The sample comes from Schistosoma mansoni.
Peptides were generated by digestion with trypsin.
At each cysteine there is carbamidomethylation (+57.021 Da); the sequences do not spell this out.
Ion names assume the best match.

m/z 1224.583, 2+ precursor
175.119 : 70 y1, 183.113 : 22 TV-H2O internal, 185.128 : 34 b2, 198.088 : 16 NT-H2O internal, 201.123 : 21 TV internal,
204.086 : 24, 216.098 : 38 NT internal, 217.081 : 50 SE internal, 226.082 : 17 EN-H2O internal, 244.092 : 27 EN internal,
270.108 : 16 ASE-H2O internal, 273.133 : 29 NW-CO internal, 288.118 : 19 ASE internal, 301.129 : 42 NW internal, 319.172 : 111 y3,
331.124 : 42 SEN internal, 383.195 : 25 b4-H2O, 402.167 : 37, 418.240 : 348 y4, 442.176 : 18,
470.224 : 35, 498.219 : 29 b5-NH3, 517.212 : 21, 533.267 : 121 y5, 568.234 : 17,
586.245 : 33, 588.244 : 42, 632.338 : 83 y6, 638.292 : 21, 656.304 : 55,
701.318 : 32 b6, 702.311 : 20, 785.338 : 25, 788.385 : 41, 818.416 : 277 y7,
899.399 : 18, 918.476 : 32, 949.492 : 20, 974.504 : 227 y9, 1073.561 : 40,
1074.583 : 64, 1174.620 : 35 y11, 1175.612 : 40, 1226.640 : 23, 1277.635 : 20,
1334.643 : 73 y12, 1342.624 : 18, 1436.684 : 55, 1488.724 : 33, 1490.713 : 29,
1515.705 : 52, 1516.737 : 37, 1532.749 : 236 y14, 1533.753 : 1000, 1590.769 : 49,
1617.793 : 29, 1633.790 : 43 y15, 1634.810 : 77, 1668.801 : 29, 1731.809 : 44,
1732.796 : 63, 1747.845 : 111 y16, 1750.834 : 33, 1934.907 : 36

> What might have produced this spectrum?
IASENWNTPTCTVGVWVDVGSR
Confidence: 0.99
Other contenders: nothing close

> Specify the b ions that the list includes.
b2 and b6.

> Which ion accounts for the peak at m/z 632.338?
The m/z 632.338 peak is y6, meaning the last 6 residues (VDVGSR), charge 1+.